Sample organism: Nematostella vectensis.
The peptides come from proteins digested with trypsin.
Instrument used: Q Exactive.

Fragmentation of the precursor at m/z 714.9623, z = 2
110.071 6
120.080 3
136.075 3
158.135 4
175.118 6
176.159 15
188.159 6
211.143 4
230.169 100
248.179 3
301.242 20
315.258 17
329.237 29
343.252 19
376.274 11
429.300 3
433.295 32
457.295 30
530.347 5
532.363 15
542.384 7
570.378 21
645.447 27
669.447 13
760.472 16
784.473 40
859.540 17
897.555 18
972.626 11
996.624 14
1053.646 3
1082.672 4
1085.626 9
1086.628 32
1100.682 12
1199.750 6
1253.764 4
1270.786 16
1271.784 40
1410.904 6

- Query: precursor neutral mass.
  That works out to 1427.910 Da: (m/z − 1.00728) × 2.

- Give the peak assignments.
  376.274 y1 +K(+229.16) | 433.295 y2 +G | 532.363 y3 +V | 645.447 y4 +L | 760.472 y5 +D | 859.540 y6 +V | 972.626 y7 +L | 1100.682 y8 +Q | 329.237 b1 +(+229.16)-V | 457.295 b2 +Q | 570.378 b3 +L | 669.447 b4 +V | 784.473 b5 +D | 897.555 b6 +L | 996.624 b7 +V | 1053.646 b8 +G | 1082.672 y8-H2O | 301.242 a1 | 429.300 a2 | 542.384 a3 | 230.169 cleaved tag

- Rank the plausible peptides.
  1. (+229.16)-VQLVDLVGK(+229.16) (confidence 99%)

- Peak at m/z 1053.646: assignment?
  m/z 1053.646 is labelled b8, which refers to the first 8 residues (VQLVDLVG), charge 1+.

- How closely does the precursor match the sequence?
  The expected m/z is 714.9631, making the error -1.2 ppm.